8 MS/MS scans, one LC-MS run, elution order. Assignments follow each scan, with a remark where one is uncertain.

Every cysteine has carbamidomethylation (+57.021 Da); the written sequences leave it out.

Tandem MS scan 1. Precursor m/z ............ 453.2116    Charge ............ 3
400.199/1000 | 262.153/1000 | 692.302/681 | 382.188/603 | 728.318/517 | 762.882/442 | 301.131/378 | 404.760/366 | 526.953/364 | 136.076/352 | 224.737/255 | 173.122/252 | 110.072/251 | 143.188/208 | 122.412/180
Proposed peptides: {"HYVMVSTYDSR": "probable"}
Modified residues: none; Precursor mass error: -0.2 ppm; Order not fixed by the main ion series: H1-Y2, M4-V5, S6-D9, S10-R11
Ions assigned:
110.072	imm H
136.076	imm Y
262.153	y2
301.131	b2
382.188	b3-H2O
400.199	b3
728.318	y6

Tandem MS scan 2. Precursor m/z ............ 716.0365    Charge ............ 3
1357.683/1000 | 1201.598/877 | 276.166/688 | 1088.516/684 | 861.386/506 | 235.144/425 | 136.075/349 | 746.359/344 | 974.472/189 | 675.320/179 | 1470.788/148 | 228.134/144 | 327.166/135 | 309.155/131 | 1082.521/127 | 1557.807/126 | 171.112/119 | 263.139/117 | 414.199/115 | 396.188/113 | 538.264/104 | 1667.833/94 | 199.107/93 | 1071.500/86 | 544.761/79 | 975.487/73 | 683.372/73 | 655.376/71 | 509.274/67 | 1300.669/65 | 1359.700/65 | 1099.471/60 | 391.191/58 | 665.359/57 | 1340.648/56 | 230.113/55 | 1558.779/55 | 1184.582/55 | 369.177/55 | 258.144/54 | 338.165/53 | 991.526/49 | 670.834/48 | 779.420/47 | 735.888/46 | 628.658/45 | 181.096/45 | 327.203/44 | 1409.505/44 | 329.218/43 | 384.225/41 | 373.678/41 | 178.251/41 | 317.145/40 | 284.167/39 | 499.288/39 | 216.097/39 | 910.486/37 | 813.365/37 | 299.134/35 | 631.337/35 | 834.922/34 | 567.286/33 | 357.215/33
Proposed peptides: {"VYPTQSIGVINIDAHFDTR": "confident"}
Modified residues: none; Precursor mass error: +1.0 ppm; Order not fixed by the main ion series: V1-Y2, P3-Q5, T18-R19
Ions assigned:
136.075	imm Y
171.112	IG internal
181.096	PT-H2O internal
199.107	PT internal
216.097	QS internal
228.134	IN internal
230.113	TQ internal
235.144	a2
258.144	SIG internal
263.139	b2
276.166	y2
299.134	TQS-H2O internal
309.155	PTQ-H2O internal
317.145	TQS internal
327.166	PTQ internal
327.203	VIN internal
338.165	y5^2+
357.215	SIGV internal
373.678	y6^2+
384.225	GVIN internal
391.191	y3
414.199	PTQS internal
538.264	y4
544.761	y9^2+
628.658	y17^3+
670.834	y12-NH3^2+
675.320	y5
735.888	y13^2+
746.359	y6
834.922	y15-NH3^2+
861.386	y7
974.472	y8
1071.500	y9-NH3
1088.516	y9
1184.582	y10-NH3
1201.598	y10
1300.669	y11
1340.648	y12-NH3
1357.683	y12
1470.788	y13
1557.807	y14
1667.833	y15-H2O

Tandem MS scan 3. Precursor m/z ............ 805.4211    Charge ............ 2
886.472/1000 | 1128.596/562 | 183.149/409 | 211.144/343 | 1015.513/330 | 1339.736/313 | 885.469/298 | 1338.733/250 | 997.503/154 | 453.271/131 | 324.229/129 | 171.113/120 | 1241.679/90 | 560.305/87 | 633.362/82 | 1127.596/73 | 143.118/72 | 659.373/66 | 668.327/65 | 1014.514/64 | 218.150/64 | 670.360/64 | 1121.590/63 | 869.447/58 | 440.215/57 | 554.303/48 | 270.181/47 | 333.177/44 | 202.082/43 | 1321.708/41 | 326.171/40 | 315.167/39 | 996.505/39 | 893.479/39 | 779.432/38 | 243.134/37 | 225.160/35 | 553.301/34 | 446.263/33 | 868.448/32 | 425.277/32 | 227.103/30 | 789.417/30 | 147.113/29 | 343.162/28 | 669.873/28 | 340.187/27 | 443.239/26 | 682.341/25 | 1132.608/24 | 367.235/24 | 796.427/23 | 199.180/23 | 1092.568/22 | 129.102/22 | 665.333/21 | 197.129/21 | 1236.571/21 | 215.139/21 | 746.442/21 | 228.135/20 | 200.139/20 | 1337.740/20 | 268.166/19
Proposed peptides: {"SNLVM(ox)M(ox)GVLPLEFK": "probable"}
Modified residues: oxidation on M5 and oxidation on M6; Precursor mass error: +1.3 ppm; Order not fixed by the main ion series: S1-N2, V4-V8, P10-F13
Ions assigned:
129.102	y1-H2O
147.113	y1
202.082	b2
315.167	b3
633.362	y5
746.442	y6
1132.608	y10-CH4SO

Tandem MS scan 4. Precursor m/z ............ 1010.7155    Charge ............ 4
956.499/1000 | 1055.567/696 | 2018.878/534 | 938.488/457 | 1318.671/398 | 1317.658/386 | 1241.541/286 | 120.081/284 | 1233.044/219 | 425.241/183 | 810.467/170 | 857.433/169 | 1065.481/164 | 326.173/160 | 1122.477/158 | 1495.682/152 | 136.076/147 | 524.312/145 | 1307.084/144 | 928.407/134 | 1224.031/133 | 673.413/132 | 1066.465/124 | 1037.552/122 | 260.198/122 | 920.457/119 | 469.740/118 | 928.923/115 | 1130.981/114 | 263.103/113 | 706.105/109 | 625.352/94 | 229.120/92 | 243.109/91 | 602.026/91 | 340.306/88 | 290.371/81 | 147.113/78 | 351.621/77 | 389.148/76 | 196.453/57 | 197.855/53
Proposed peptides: {"VPLDVTTTEVFDLEGYNQYNDDQDDVDEHYHIIK": "probable"}
Modified residues: none; Precursor mass error: +1.1 ppm; Order not fixed by the main ion series: V1-D4, T7-E9, F11-D12, L13-Y16, N17-Q18, N20-E28, Y30-I32
Ions assigned:
120.081	imm F
136.076	imm Y
147.113	y1
229.120	LD internal
243.109	NQ internal
260.198	y2
263.103	FD internal
326.173	PLD internal
425.241	b4
524.312	b5
625.352	b6
673.413	y5
810.467	y6
928.407	y15^2+
938.488	b9-H2O
956.499	b9
1037.552	b10-H2O
1055.567	b10
1122.477	y18-NH3^2+
1130.981	y18^2+
1317.658	b12
1318.671	b12 isotope
2018.878	y16

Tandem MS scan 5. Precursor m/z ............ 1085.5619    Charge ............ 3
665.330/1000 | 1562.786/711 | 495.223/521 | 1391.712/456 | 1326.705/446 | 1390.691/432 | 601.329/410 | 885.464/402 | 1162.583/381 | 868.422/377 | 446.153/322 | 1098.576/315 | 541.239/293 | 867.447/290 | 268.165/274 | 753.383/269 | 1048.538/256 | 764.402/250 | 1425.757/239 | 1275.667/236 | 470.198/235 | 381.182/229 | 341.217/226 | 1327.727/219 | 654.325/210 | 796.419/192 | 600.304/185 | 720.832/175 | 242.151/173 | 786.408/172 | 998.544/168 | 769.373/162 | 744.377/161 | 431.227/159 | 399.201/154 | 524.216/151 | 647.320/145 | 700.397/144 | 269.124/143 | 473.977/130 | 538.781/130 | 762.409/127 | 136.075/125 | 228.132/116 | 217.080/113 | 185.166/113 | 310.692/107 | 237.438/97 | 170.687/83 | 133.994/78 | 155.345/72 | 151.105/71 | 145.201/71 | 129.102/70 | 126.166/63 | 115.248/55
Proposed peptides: {"VSVLQTDAAINPGNSGGALVDINGNLVGINSM(ox)K": "probable"}
Modified residues: oxidation on M32; Precursor mass error: +0.8 ppm; Order not fixed by the main ion series: V1-A9, N11-V20, G24-L26, G28-I29, S31-K33
Ions assigned:
129.102	y1-H2O
242.151	GAL internal
268.165	b3-H2O
269.124	NPG internal
341.217	VLQ internal
381.182	y3
470.198	PGNSGG internal
495.223	y4
601.329	y6-CH4SO
647.320	y6-H2O
665.330	y6
700.397	y7-CH4SO
764.402	y7
796.419	b8-H2O
867.447	b9-H2O
885.464	b9
998.544	b10
1048.538	y10
1162.583	y11
1275.667	y12
1326.705	y13-CH4SO
1390.691	y13
1425.757	y14-CH4SO

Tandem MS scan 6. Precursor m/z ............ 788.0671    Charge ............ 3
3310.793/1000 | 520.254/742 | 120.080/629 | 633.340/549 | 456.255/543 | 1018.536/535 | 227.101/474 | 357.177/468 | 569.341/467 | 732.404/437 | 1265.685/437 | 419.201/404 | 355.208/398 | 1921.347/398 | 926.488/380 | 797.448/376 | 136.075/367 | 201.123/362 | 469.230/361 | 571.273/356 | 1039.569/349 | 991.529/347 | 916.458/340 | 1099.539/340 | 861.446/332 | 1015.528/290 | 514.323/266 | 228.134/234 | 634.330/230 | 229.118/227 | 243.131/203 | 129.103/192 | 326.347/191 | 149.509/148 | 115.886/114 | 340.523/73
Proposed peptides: {"VGGELDVYTVPELEEVLTPM(ox)R": "probable"}
Modified residues: oxidation on M20; Precursor mass error: +0.9 ppm; Order not fixed by the main ion series: V1-D6, V7-E14, P19-R21
Ions assigned:
129.103	a2
136.075	imm Y
355.208	y3-CH4SO
357.177	GGEL internal
419.201	y3
456.255	y4-CH4SO
469.230	PELE internal
520.254	y4
569.341	y5-CH4SO
571.273	b6
633.340	y5
732.404	y6
797.448	y7-CH4SO
861.446	y7
926.488	y8-CH4SO
1039.569	y9-CH4SO

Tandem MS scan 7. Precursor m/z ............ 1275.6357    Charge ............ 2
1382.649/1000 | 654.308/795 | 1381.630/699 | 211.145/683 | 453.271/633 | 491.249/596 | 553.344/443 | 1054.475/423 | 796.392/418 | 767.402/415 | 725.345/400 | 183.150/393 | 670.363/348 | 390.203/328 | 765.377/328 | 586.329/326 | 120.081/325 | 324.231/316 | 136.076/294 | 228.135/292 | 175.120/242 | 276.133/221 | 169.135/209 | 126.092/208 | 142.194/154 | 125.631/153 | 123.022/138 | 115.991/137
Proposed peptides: {"FDLPIIEVIEGGNVEEAAYTGEGK": "probable"}
Modified residues: none; Precursor mass error: +1.2 ppm; Order not fixed by the main ion series: F1-I5, I6-E10, G11-V14, G21-K24
Ions assigned:
120.081	imm F
136.076	imm Y
183.150	LP-CO internal
211.145	LP internal
324.231	LPI internal
390.203	y4
453.271	PIIE internal
491.249	y5
586.329	b5
654.308	y6
725.345	y7
796.392	y8
1054.475	y10
1381.630	y14

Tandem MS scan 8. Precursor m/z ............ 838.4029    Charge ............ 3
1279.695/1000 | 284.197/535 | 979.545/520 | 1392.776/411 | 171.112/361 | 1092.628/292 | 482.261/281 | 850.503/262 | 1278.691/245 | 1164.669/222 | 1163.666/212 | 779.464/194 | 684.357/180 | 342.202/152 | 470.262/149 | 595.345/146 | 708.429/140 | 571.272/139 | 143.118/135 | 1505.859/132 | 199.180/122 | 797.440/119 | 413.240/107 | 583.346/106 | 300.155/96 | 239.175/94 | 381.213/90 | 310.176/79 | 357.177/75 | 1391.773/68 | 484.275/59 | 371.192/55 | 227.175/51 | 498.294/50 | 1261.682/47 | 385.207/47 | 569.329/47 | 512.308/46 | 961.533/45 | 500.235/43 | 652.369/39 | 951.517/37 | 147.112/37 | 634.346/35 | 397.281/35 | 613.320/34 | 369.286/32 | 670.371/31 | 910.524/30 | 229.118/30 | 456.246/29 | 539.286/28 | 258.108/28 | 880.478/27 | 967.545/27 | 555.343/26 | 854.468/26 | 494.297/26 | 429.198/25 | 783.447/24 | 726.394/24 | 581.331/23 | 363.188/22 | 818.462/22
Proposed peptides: {"M(ox)LELDDVDLEFTEEALSAISEK": "possible"}
Ions assigned:
147.112	y1
363.188	y3
634.346	y6
818.462	y8
Probable co-eluting peptide: AVLIDAIEAALITAYK, 2+, precursor 837.99. Ions: b2 171.112, b3 284.197, y2 310.176, y3 381.213, b4 397.281, y4 482.261, b5 512.308, b6 583.346, y5 595.345, y6 708.429, y7 779.464, y8 850.503, b10 967.545, y9 979.545, y10 1092.628, y11 1163.666, y12 1278.691, y13 1391.773

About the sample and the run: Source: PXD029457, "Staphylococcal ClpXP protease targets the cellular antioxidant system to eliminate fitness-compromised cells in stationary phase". Sample: Staphylococcus aureus. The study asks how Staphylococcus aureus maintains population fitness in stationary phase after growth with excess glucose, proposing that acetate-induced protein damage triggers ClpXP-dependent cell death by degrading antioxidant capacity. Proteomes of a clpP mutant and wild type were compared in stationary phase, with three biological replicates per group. Proteins were digested with trypsin. Measured on Orbitrap Fusion Lumos.